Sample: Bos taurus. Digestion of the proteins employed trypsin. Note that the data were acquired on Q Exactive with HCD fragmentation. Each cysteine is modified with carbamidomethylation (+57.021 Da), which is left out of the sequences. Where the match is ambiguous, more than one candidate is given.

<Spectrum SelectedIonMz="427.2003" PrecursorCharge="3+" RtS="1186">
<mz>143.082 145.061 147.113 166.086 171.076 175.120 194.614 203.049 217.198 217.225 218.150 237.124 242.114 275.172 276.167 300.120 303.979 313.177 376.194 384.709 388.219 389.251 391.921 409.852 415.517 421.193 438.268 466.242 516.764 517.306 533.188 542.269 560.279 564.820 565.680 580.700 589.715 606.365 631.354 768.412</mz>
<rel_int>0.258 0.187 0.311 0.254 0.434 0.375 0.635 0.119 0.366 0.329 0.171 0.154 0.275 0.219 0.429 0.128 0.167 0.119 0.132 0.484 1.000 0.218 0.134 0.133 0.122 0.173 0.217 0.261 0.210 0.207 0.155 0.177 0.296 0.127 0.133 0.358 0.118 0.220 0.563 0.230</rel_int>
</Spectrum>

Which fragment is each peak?
175.120 is y1 +R, 276.167 is y2 +T, 389.251 is y3 +L, 517.306 is y4 +Q, 631.354 is y5 +N, 768.412 is y6 +H, 384.709 is y6²⁺, 466.242 is y7²⁺ +Y, 516.764 is y8²⁺ +T, 560.279 is y9²⁺ +S, 376.194 is y6-NH3²⁺, 421.193 is p-H2O³⁺

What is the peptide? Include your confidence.
CSTYHNQLTR (very high)

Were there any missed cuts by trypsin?
It has none.

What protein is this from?
Carnitine O-palmitoyltransferase 2, mitochondrial (CPT2, Q2KJB7), residues 535 to 544.

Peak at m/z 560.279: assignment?
Identity of m/z 560.279: y9²⁺ - the last 9 residues (STYHNQLTR), charge 2+.